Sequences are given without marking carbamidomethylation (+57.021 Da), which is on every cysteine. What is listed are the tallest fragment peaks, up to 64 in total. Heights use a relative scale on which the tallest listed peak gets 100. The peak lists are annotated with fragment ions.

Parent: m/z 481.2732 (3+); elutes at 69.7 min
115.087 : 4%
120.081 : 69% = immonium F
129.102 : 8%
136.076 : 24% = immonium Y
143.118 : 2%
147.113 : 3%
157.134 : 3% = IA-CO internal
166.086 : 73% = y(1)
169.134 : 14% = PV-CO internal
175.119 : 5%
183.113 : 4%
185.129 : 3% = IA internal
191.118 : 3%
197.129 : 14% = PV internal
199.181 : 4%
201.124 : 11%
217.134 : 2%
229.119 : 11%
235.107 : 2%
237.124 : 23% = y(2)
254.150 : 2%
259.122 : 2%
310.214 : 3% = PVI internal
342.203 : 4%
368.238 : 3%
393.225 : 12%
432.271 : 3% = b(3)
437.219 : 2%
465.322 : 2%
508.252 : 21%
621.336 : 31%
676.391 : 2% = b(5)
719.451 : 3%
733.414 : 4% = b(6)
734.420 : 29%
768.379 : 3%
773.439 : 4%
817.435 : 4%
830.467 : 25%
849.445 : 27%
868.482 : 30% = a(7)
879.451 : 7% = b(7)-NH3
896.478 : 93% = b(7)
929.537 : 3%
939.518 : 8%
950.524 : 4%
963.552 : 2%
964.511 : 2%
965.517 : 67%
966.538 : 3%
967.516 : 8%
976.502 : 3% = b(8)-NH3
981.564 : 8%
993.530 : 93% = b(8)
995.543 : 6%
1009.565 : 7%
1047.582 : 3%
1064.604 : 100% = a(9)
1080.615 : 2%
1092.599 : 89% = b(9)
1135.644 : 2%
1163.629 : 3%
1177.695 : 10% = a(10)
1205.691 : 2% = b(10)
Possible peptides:
#1 KFRPFGYPVIAF [99%]
PTMs: none | Molecular formula: C74H104N16O14 | Calculated monoisotopic mass: 1440.7918 Da | Mass error: +4.1 ppm | Neutral mass: 1440.798 Da

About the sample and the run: enzyme=trypsin. Recorded on Orbitrap Exploris 480.